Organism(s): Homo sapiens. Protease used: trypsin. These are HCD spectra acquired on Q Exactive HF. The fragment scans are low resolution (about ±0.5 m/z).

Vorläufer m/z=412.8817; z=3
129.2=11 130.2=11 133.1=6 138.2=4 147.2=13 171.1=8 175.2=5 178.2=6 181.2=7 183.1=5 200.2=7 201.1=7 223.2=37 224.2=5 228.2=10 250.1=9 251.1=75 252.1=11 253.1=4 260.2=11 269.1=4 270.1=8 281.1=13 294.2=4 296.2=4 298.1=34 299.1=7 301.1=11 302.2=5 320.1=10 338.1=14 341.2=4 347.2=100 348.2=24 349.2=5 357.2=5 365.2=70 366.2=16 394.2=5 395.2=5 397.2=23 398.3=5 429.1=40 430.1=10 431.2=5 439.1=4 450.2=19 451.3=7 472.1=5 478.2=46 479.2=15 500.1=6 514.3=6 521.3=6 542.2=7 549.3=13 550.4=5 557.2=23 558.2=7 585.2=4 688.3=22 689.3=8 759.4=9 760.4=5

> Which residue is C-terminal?
Lysine [K].

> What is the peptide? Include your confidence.
HLNLAMC(cam)HLK
Match probability: 0.99

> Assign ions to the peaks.
147.2 (y(1)); 223.2 (a(2)); 251.1 (b(2)); 260.2 (y(2)); 347.2 (b(3)-H2O); 365.2 (b(3)); 366.2 (b(3) 13C); 397.2 (y(3)); 398.3 (y(3) 13C); 450.2 (a(4)); 478.2 (b(4)); 479.2 (b(4) 13C); 549.3 (b(5)); 557.2 (y(4)); 558.2 (y(4) 13C); 688.3 (y(5)); 689.3 (y(5) 13C); 759.4 (y(6)); 760.4 (y(6) 13C)

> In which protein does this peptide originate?
Peptidyl-prolyl cis-trans isomerase FKBP4 (FKBP4, Q02790), residues 322 to 331.